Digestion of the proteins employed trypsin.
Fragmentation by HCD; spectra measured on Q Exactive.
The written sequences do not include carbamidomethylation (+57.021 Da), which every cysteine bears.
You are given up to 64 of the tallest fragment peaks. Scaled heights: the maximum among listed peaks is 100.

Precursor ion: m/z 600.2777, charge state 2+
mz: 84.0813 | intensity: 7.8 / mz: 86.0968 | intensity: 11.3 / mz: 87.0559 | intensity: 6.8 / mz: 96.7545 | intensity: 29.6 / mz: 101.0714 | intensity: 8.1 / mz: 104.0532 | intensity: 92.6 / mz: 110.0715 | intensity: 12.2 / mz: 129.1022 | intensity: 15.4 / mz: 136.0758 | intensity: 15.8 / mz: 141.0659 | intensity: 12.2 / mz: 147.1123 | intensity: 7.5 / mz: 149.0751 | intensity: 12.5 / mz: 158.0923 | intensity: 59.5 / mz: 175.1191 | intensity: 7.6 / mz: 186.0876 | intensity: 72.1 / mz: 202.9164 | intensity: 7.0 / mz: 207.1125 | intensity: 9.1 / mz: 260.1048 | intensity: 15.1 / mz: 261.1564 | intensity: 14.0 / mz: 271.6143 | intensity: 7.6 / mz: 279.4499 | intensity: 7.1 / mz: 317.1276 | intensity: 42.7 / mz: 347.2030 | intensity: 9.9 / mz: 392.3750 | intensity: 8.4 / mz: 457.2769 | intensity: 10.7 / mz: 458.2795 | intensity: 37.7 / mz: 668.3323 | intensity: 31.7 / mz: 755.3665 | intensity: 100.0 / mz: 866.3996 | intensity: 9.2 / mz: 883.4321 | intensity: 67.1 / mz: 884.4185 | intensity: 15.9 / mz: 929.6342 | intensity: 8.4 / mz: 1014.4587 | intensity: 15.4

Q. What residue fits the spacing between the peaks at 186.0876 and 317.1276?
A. The step is 131.0400; methionine (M) has residue mass 131.0405 and matches it.

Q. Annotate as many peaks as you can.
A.
175.12  y1
347.20  y3
668.33  y6
755.37  y7
883.43  y8
1014.46  y9
186.09  b2
317.13  b3
866.40  y8-NH3
87.06  a1
158.09  a2
260.10  MQ internal
101.07  immonium Q
104.05  immonium M
136.08  immonium Y

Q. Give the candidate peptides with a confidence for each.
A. NAMQSGTYATR (prob. 99%)

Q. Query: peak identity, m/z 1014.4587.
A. Ion: y9. m/z: 1014.4587. Corresponds to the last 9 residues (MQSGTYATR), charge 1+.

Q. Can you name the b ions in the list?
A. b2 and b3.

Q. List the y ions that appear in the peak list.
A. y1, y3, y6, y7, y8 and y9.